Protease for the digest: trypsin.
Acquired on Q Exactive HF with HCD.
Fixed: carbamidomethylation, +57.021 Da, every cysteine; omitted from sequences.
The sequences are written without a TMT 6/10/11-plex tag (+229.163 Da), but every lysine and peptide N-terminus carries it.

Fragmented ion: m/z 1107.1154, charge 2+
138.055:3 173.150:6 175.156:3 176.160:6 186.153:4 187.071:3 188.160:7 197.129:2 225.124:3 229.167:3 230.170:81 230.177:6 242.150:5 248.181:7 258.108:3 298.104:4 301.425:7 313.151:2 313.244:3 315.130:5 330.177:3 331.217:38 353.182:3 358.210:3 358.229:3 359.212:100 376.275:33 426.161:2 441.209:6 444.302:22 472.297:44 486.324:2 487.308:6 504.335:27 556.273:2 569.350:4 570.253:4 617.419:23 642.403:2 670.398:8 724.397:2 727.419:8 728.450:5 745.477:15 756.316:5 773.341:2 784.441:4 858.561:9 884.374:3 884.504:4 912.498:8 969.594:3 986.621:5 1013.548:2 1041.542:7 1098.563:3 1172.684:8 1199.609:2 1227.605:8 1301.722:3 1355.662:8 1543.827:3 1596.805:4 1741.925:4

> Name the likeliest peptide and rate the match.
ELPTGGQEGEQLQLQK
Chance of being right: 0.99

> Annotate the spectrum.
359.212 -> b1, 230.170 -> whole tag, 472.297 -> b2, 331.217 -> a1, 376.275 -> y1, 504.335 -> y2, 617.419 -> y3, 444.302 -> a2, 745.477 -> y4, 858.561 -> y5, 912.498 -> b7, 670.398 -> b4, 1172.684 -> y8, 1227.605 -> b10, 727.419 -> b5, 1355.662 -> b11, 1041.542 -> b8, 441.209 -> internal PTGGQ, 487.308 -> y2-NH3, 728.450 -> y4-NH3, 315.130 -> internal GQE, 242.150 -> internal QL, 986.621 -> y6, 569.350 -> b3, 784.441 -> b6, 570.253 -> internal PTGGQE, 1741.925 -> y14, 884.504 -> a7, 1596.805 -> b13, 1301.722 -> y9, 187.071 -> internal EG, 1543.827 -> y12, 969.594 -> y6-NH3, 1098.563 -> b9, 258.108 -> internal QE, 1199.609 -> a10, 486.324 -> y2-H2O, 313.151 -> internal PTGG, 642.403 -> a4, 1013.548 -> a8

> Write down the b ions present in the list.
b1, b2, b3, b4, b5, b6, b7, b8, b9, b10, b11 and b13.

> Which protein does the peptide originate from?
Synaptosomal-associated protein 47 (Snap47, Q8R570), residues 335 to 350.